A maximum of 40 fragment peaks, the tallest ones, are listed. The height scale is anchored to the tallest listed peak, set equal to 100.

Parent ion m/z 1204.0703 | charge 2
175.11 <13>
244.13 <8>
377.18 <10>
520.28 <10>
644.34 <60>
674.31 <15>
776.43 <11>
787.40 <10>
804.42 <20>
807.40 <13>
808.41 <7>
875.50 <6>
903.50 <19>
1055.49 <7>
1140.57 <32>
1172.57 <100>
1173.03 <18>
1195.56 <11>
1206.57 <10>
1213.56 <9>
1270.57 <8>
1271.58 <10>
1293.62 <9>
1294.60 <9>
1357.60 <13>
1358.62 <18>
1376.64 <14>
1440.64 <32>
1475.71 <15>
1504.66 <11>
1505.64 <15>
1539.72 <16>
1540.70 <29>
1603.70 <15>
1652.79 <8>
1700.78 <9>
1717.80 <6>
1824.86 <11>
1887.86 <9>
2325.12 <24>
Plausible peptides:
1. KDLYGNIVM[Oxidation]SGGTTM[Oxidation]YPGLSDR (very high, 99%)
PTMs: oxidation on M9 and oxidation on M15 | Molecular formula: C102H163N27O36S2 | Theoretical neutral mass: 2406.1195 Da | Error: +2.7 ppm | Intensity explained: 49% | Bond coverage: 11 of 21 | Observed mass: 2406.126 Da
Assignments:
ion	m/z
y6	644.34
y14-CH4SO	1440.64
b7	804.42
b8	903.50
y15-CH4SO	1539.72
b6-NH3	674.31
y15	1603.70
y13	1357.60
y7	807.40
p-NH3²⁺	1195.56
y14	1504.66
a7	776.43
b7-NH3	787.40
y12-CH4SO	1206.57
y3	377.18
b4	520.28
y18	1887.86
y11	1213.56
y12	1270.57
y16-CH4SO	1652.79
b2	244.13
y9	1055.49
a8	875.50

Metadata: The biological source of the sample is Sordaria macrospora. Experimental condition: strain: R19027 (wild type); genotype: wild type; genome: PRJNA391581; material: mycelium; time: 7 days; medium: BMM liquid medium; method: trypsin digestion, pH 8. Cleaved with trypsin.